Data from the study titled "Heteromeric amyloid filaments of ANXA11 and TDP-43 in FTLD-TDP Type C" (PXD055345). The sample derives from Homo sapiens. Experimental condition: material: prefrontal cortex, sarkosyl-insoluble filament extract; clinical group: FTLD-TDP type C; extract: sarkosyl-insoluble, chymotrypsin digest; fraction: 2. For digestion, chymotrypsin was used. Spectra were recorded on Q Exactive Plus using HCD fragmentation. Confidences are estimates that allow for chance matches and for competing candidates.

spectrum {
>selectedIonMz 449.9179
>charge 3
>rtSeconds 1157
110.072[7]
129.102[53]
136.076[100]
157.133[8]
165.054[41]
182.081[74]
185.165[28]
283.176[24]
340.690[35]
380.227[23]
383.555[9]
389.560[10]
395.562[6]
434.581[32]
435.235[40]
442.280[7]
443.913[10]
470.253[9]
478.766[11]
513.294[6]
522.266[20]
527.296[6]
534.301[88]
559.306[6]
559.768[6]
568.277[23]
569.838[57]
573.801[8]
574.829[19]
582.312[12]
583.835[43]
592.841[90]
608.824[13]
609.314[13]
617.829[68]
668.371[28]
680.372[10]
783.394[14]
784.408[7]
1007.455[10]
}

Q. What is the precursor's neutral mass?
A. The value is 1346.732 Da, the product of (m/z − 1.00728) and 3.

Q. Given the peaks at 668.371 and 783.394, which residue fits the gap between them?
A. Observed 115.023, residue mass 115.027, matched to aspartate (D).

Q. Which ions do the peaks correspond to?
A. 182.081 -> y1, 283.176 -> y4^2, 680.372 -> y5, 340.690 -> y5^2, 582.312 -> y9^2, 617.829 -> y10^2, 442.280 -> b4, 668.371 -> b6, 783.394 -> b7, 470.253 -> b8^2, 534.301 -> b9^2, 583.835 -> b10^2, 573.801 -> y9-17^2, 608.824 -> y10-18^2, 609.314 -> y10-17^2, 574.829 -> b10-18^2, 157.133 -> a2, 443.913 -> prec-18^3, 136.076 -> imm Y

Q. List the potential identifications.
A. LARTPEDRKVY
Reliability: 99%

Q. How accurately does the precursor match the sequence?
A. m/z calculated: 449.9175. Resulting error: +0.9 ppm.